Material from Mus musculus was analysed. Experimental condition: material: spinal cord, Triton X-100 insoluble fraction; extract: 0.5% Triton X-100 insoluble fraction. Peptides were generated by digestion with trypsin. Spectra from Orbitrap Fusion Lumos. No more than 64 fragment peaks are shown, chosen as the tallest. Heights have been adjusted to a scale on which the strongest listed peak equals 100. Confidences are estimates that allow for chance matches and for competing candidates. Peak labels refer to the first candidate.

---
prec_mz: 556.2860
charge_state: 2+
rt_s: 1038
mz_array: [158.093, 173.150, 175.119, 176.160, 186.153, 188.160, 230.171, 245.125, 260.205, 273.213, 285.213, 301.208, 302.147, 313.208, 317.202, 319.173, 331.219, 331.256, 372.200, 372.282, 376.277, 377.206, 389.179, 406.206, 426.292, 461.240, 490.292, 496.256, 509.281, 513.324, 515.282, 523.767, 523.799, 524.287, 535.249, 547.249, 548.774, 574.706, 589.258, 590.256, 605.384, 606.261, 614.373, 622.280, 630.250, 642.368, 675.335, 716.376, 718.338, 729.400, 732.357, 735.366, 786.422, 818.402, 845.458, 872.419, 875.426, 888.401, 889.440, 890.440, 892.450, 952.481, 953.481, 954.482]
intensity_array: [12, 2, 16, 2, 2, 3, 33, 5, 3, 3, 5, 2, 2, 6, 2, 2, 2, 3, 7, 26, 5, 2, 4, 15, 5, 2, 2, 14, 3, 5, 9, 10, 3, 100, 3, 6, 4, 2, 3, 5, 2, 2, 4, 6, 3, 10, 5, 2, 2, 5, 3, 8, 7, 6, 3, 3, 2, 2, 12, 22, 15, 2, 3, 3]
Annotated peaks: y1+ +R at 175.119, y3+ +GS at 319.173, y4+ +S at 406.206, y5+ +E at 535.249, y6+ +S at 622.280, y7+ +I at 735.366, b1+ +[TMT6plex]-M[Oxidation] at 377.206, b2+ +I at 490.292, y1-NH3+ at 158.093, y2-NH3+ at 245.125, y3-NH3+ at 302.147, y4-NH3+ at 389.179, y7-NH3+ at 718.338, b2-CH4SO+ at 426.292, b3-CH4SO+ at 513.324, b4-CH4SO+ at 642.368, b5-CH4SO+ at 729.400, b6-CH4SO+ at 786.422, prec-CH4SO++ at 524.287, cleaved tag at 230.171
Match: [TMT6plex]-M[Oxidation]ISESGSR (99%)
Modified residues: a TMT 6/10/11-plex tag on the N-terminus and oxidation on M1; Molecular formula: C41[13C]4H79N12[15N]O17S; Calculated mass: 1110.5542 Da; Precursor error: +2.9 ppm; Explained intensity: 51%; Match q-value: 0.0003; Protein: Catenin alpha-3 (Ctnna3, Q65CL1); Precursor neutral mass: 1110.557 Da